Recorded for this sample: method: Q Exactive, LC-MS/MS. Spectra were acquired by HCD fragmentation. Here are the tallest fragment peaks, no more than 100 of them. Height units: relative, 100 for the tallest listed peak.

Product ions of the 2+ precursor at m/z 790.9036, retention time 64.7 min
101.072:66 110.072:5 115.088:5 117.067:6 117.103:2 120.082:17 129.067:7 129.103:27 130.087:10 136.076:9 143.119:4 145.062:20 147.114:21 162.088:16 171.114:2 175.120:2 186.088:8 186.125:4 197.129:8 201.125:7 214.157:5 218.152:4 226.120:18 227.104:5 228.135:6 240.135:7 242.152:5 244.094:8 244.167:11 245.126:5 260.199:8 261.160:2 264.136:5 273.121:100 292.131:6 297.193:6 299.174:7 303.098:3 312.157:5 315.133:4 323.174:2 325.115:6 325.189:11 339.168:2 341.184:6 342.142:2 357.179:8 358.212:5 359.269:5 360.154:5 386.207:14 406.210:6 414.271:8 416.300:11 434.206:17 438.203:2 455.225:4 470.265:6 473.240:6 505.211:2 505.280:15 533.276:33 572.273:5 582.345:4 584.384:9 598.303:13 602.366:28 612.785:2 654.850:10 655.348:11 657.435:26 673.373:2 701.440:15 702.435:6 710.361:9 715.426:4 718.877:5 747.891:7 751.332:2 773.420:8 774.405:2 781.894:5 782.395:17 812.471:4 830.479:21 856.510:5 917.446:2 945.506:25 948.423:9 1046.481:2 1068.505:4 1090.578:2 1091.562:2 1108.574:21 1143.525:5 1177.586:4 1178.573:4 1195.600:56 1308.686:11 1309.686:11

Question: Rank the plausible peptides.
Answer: SGQISYDEVGERIK
Confidence: near certain

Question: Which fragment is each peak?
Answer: 101.072 (immonium Q), 117.067 (a2), 129.103 (y1-H2O), 130.087 (y1-NH3), 136.076 (immonium Y), 145.062 (b2), 147.114 (y1), 186.088 (internal-GQ), 201.125 (internal-IS), 214.157 (internal-QI-CO), 242.152 (internal-QI), 245.126 (a3), 260.199 (y2), 273.121 (b3), 299.174 (internal-GQI), 358.212 (a4), 386.207 (b4), 416.300 (y3), 455.225 (b5-H2O), 473.240 (b5), 598.303 (y10^2), 602.366 (y5), 654.850 (y11^2), 655.348 (y11^2 M+1), 701.440 (y6), 710.361 (y12-NH3^2), 718.877 (y12^2), 751.332 (b7), 781.894 (precursor-H2O^2), 782.395 (precursor-NH3^2), 812.471 (y7-H2O), 830.479 (y7), 945.506 (y8), 1108.574 (y9), 1177.586 (y10-H2O), 1178.573 (y10-NH3), 1195.600 (y10), 1308.686 (y11), 1309.686 (y11 M+1)